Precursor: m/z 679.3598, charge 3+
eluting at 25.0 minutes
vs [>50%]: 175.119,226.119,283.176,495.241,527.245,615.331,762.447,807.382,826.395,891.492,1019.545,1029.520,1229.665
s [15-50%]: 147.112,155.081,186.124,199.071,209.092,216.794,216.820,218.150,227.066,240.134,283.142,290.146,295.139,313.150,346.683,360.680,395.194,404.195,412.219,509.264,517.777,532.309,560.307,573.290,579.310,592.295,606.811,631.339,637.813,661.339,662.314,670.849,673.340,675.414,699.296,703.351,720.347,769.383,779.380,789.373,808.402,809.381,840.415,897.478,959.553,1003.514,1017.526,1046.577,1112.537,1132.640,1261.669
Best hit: SRHNPQSPLQESSATLKR
How sure: 0.99
PTMs: none; Elemental formula: C84H142N30O29; Theoretical neutral mass: 2035.0559 Da; Share of listed intensity explained: 38%; Backbone bonds with an ion: 10 of 17; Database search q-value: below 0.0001; Protein's organism: Mus musculus; Neutral mass: 2035.058 Da
Fragment assignments: y8+ 891.492, y7+ 762.447, b4+ 495.241, y9+ 1019.545, b7+ 807.382, y1+ 175.119, b7++ 404.195, b7-H2O++ 395.194, b6++ 360.680, b10++ 573.290, b9++ 509.264, b7-H2O+ 789.373, y6+ 675.414, b11++ 637.813, b6+ 720.347, internal-PQS 313.150, b5+ 592.295, y10+ 1132.640, b9+ 1017.526, internal-PQS-H2O 295.139

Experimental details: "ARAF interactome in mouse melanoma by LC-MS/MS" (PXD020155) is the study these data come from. The sample was prepared from Mus musculus. Sample details: strain: NRAS-mutated mouse melanoma cells; material: cultured melanoma cells; medium: HAM F-12 with 10% fetal bovine serum; extract: anti-ARAF immunoprecipitation, on-bead tryptic digest. Proteolysis: trypsin. Fragment spectra were generated by HCD and measured on Q Exactive HF-X.